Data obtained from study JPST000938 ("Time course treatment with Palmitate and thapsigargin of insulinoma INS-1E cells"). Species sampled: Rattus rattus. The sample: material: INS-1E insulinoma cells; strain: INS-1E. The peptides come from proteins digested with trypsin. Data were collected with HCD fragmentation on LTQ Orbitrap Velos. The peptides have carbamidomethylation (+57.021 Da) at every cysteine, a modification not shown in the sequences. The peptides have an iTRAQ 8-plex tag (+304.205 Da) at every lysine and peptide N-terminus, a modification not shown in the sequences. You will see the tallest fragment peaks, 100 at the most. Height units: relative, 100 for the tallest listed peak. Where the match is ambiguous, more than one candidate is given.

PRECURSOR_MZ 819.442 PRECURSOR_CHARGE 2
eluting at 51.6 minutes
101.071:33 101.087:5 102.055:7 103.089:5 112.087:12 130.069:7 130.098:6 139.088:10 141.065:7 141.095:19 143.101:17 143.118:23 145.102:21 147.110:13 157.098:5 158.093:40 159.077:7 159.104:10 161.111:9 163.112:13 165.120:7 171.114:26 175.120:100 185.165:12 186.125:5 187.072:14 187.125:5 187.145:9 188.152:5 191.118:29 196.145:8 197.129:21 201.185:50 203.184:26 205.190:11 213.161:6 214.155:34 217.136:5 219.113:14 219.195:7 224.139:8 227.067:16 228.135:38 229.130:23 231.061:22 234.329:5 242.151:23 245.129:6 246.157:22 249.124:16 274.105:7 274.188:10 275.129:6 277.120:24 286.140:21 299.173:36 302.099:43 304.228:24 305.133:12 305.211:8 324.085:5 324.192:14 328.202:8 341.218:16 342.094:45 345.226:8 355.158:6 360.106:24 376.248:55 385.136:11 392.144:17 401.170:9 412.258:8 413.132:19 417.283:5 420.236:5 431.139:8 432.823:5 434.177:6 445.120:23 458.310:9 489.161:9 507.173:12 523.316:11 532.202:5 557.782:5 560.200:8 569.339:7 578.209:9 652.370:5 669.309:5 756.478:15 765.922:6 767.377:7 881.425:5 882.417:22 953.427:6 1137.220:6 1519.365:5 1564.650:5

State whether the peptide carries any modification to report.
No reportable modification.

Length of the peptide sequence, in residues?
Length: 12 residues.

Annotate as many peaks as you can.
y1+ +R = 175.120 | y2+ +A = 246.157 | y3+ +V = 345.226 | y4+ +L = 458.310 | y7+ +AVQ = 756.478 | b1+ +A = 376.248 | b2+ +F = 523.316 | b3+ +E = 652.370 | b4+ +D = 767.377 | b5+ +D = 882.417 | b6+ +A = 953.427 | y1-NH3+ = 158.093 | y2-NH3+ = 229.130 | y3-NH3+ = 328.202 | y5-NH3+ = 569.339 | internal-DAV = 286.140 | internal-AVQ = 299.173 | internal-DDA = 302.099 | internal-VQL = 341.218 | internal-EDD-H2O = 342.094 | internal-EDD = 360.106 | internal-FED = 392.144 | internal-DDAV = 401.170 | internal-AVQL = 412.258 | internal-EDDA = 431.139 | internal-FEDD = 507.173 | imm. Q = 101.071 | imm. E = 102.055 | imm. R-NH3 = 112.087 | whole tag = 305.211

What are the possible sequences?
AFEDDAVQLVAR (secure, 99%)

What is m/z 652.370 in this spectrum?
The signal at m/z 652.370 corresponds to b3+, namely the first 3 residues (AFE), charge 1+.